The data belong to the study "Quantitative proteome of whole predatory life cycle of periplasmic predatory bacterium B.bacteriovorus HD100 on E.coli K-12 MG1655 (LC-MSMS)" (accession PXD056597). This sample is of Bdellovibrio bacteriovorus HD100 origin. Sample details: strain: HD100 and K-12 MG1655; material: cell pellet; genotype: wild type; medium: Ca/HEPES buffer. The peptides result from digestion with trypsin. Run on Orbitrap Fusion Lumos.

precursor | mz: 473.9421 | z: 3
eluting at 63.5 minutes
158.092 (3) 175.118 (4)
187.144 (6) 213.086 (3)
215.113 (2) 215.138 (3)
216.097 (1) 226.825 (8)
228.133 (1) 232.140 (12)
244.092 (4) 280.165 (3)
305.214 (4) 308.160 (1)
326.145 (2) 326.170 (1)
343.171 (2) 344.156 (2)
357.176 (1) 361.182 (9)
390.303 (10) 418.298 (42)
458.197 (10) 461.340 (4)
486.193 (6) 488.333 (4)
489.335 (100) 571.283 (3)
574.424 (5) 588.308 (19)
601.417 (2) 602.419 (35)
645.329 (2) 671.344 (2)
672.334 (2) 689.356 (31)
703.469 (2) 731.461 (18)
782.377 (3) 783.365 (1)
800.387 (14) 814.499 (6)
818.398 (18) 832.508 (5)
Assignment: [TMTpro]-IAIETLNEGR [almost certain, 99%]
Mods: a TMTpro tag on the N-terminus; Chemical formula: C55[13C]7H107N15[15N]2O20; Theoretical neutral mass: 1418.8054 Da; Mass error: -0.6 ppm; Intensity explained: 91%; Cleavages seen: 8 of 9; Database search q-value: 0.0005; Protein: Short/branched chain specific acyl-CoA dehydrogenase, mitochondrial (Bd1973, Q6MLN4); Residues: 242-251; Measured neutral mass: 1418.804 Da; Residues whose order the peaks leave open: L6-N7
Ions assigned: y1 175.118, y2 232.140, y3 361.182, y5 588.308, y6 689.356, y7 818.398, b1 418.298, b2 489.335, b3 602.419, b4 731.461, b5 832.508, y1-NH3 158.092, y2-NH3 215.113, y3-H2O 343.171, y3-NH3 344.156, y4-NH3 458.197, y5-NH3 571.283, y6-H2O 671.344, y6-NH3 672.334, y7-H2O 800.387, b5-H2O 814.499, a1 390.303, a2 461.340, a3 574.424, a4 703.469, int TL-CO 187.144, int TL 215.138, int NE-CO 216.097, int LN 228.133, int NE 244.092, int LNE 357.176, tag ion 305.214